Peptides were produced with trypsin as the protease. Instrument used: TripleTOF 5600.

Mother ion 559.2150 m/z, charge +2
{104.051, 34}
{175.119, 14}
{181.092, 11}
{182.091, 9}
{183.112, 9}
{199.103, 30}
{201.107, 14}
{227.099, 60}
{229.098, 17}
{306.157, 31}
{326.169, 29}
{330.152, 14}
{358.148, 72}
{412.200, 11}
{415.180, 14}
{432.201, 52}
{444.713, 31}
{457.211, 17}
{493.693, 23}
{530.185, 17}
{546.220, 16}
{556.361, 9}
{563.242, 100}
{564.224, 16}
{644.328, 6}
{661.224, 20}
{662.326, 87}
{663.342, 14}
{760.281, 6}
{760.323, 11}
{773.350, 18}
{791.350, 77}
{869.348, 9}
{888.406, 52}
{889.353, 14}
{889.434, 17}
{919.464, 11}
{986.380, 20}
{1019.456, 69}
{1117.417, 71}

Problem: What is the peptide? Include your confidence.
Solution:
* MPEVMGS(+79.97)MR	very strong, 99%

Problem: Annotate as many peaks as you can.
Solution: immonium M (104.05); y1+ (175.12); a2+ (201.11); b2+ (229.10); y2+ (306.16); internal-PEV (326.17); a3+ (330.15); b3+ (358.15); y4-H3PO4+ (432.20); y8-H3PO4++ (444.71); b4+ (457.21); y8++ (493.69); y4+ (530.19); y5-H3PO4+ (563.24); y5+ (661.22); y6+ (760.28); y7-H3PO4+ (791.35); y8-H3PO4+ (888.41); y8+ (986.38); precursor+ (1117.42)

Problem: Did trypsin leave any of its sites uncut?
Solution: No.

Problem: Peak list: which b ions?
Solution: b2, b3 and b4.

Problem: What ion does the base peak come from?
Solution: m/z 563.242 is identified as y5-H3PO4+, representing the last 5 residues (MGSMR), charge 1+ after loss of phosphoric acid.

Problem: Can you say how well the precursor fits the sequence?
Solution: Since the calculated m/z is 559.2156, the error works out to -1.1 ppm.